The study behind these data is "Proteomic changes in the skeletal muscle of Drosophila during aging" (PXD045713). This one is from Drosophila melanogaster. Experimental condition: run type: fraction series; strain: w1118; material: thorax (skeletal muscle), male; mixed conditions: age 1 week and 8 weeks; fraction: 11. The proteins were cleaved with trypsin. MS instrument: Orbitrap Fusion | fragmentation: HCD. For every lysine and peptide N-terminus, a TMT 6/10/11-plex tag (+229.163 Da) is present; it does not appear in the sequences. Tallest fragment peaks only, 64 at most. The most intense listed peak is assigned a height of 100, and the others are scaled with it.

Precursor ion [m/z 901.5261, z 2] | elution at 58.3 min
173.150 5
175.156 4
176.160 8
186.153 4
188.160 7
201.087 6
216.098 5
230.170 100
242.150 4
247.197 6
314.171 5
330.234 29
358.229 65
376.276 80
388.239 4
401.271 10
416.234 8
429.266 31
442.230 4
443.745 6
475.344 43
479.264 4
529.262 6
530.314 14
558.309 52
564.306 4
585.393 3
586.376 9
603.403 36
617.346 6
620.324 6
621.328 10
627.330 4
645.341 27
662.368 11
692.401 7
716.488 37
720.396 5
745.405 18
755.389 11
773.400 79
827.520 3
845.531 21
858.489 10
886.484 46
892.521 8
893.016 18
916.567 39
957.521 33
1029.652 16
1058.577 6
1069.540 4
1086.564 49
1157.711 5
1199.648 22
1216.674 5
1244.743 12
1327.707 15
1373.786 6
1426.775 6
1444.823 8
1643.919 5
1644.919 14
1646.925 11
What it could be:
1. QAESQIAELQVK: 0.99
PTMs: only the fixed ones; Intensity explained: 87%; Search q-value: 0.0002; Neutral mass: 1801.038 Da; Stretches of unproven order: none
Fragment annotation:
| m/z | ion |
|---|---|
| 201.087 | int. AE |
| 216.098 | int. SQ |
| 230.170 | tag ion |
| 242.150 | int. QI |
| 314.171 | int. IAE |
| 330.234 | a1 |
| 358.229 | b1 |
| 376.276 | y1 |
| 401.271 | a2 |
| 429.266 | b2 |
| 442.230 | int. QIAE |
| 475.344 | y2 |
| 530.314 | a3 |
| 558.309 | b3 |
| 585.393 | y3-18 |
| 586.376 | y3-17 |
| 603.403 | y3 |
| 617.346 | a4 |
| 627.330 | b4-18 |
| 645.341 | b4 |
| 716.488 | y4 |
| 745.405 | a5 |
| 755.389 | b5-18 |
| 773.400 | b5 |
| 827.520 | y5-18 |
| 845.531 | y5 |
| 858.489 | a6 |
| 886.484 | b6 |
| 892.521 | parent-18^2 |
| 893.016 | parent-17^2 |
| 916.567 | y6 |
| 957.521 | b7 |
| 1029.652 | y7 |
| 1069.540 | b8-17 |
| 1086.564 | b8 |
| 1157.711 | y8 |
| 1199.648 | b9 |
| 1244.743 | y9 |
| 1327.707 | b10 |
| 1373.786 | y10 |
| 1426.775 | b11 |
| 1444.823 | y11 |